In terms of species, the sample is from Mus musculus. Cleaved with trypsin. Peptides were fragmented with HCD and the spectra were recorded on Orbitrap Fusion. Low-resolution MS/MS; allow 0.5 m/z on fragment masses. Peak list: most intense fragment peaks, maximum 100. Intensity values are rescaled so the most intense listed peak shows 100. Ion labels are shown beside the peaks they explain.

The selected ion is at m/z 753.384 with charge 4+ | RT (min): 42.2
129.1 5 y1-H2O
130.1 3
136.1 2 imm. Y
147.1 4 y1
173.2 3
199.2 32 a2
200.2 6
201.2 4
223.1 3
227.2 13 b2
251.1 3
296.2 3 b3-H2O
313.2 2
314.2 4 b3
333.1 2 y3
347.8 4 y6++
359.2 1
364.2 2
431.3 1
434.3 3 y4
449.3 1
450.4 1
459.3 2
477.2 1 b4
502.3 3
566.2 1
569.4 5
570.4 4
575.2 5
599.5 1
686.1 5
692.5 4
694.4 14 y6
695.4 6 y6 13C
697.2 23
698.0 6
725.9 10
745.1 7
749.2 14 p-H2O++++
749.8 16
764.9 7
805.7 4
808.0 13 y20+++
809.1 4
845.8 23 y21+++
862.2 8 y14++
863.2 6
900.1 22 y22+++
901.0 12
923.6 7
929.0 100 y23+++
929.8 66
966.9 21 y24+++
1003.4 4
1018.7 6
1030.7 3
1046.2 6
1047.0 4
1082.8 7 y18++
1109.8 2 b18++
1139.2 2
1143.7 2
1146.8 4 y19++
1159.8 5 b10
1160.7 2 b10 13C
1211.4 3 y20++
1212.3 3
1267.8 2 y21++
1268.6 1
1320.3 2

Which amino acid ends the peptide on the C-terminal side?
It is lysine (K).

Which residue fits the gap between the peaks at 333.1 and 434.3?
The gap comes to 101.2. The residue that fits is threonine (T), residue mass 101.0.

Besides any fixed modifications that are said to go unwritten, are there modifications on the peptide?
Negative.

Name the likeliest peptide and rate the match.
{"LLSYLEKQALEHKDRDDYVPYTGEK": 0.99}